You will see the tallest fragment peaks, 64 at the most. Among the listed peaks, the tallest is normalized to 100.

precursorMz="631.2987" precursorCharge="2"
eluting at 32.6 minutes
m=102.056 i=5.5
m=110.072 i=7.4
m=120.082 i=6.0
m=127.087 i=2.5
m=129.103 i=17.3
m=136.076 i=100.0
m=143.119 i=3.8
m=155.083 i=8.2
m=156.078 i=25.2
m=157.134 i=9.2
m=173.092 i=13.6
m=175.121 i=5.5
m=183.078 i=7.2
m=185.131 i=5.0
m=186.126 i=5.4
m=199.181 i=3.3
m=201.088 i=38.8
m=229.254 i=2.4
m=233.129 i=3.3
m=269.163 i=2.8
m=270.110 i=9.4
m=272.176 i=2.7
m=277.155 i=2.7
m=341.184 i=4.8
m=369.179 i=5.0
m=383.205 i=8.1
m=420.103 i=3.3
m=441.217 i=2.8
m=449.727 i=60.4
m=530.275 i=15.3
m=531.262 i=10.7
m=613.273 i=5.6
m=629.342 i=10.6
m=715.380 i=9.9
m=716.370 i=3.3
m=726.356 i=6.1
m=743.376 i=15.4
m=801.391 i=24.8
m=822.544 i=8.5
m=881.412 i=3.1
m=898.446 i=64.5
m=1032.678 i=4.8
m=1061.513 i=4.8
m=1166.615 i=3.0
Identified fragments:
156.078: y1+ +H
269.163: y2+ +L
383.205: y3+ +N
530.275: y4+ +F
629.342: y5+ +V
801.391: y7+ +GD
898.446: y8+ +P
449.727: y8++
1061.513: y9+ +Y
531.262: y9++
201.088: b2+ +EA
726.356: y6-H2O+
881.412: y8-NH3+
441.217: y8-NH3++
183.078: b2-H2O+
102.056: a1+
173.092: a2+
127.087: int. PG-CO
155.083: int. PG
270.110: int. PGD
369.179: int. PGDV
110.072: Imm-H
120.082: Imm-F
136.076: Imm-Y
ID: EAYPGDVFNLH
Estimated probability: 0.99
Modified residues: none; Intensity explained: 79%; Cleavages seen: 8 of 10; Cleavage: one end was not made by the enzyme

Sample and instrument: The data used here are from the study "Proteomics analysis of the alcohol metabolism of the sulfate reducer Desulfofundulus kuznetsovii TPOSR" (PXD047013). The sample was prepared from Desulfofundulus sp. TPOSR. Recorded for this sample: strain: TPOSR (DSM 110707); genome: GCF_011393055.1; material: cells; treatment: lactate (20 mM) as electron donor; time: mid-exponential phase. The protease used was trypsin. Instrument: Orbitrap Exploris 480; fragmentation: HCD.